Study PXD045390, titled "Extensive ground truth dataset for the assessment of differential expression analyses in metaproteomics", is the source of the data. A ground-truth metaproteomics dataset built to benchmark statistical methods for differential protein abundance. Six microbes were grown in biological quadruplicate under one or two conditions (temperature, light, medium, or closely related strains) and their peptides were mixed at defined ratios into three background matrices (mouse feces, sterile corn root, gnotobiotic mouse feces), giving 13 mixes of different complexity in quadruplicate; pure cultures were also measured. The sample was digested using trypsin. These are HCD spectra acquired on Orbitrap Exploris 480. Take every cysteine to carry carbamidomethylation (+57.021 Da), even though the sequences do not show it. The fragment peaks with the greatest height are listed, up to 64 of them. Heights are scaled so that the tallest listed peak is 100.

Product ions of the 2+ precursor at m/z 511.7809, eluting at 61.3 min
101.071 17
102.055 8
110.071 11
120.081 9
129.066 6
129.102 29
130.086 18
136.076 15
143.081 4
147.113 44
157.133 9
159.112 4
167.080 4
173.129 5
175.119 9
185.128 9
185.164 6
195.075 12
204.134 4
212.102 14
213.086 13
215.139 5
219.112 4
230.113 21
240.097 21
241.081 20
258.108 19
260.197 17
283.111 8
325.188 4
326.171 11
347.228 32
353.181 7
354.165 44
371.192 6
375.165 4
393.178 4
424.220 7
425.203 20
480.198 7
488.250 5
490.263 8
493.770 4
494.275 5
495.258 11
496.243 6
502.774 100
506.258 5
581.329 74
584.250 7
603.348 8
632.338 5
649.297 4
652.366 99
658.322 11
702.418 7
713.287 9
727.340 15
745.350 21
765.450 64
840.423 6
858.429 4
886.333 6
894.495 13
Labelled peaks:
| m/z | ion |
|---|---|
| 101.071 | a1 |
| 102.055 | E immonium |
| 129.102 | y1-H2O |
| 130.086 | y1-NH3 |
| 136.076 | Y immonium |
| 143.081 | int. AA |
| 147.113 | y1 |
| 157.133 | int. LA-CO |
| 185.128 | int. LA |
| 230.113 | a2 |
| 240.097 | b2-H2O |
| 241.081 | b2-NH3 |
| 258.108 | b2 |
| 260.197 | y2 |
| 347.228 | y3 |
| 353.181 | b3-H2O |
| 354.165 | b3-NH3 |
| 371.192 | b3 |
| 393.178 | int. AAYS |
| 424.220 | b4-H2O |
| 425.203 | b4-NH3 |
| 495.258 | b5-H2O |
| 496.243 | b5-NH3 |
| 502.774 | parent-H2O²⁺ |
| 581.329 | y5 |
| 652.366 | y6 |
| 658.322 | b6-H2O |
| 745.350 | b7-H2O |
| 765.450 | y7 |
| 858.429 | b8-H2O |
| 894.495 | y8 |
Rank 1: QELAAYSLK 0.99
Chemical formula: C46H75N11O15 | Bond coverage: 7 of 8 | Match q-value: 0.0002 | Order taken from the database: A5-Y6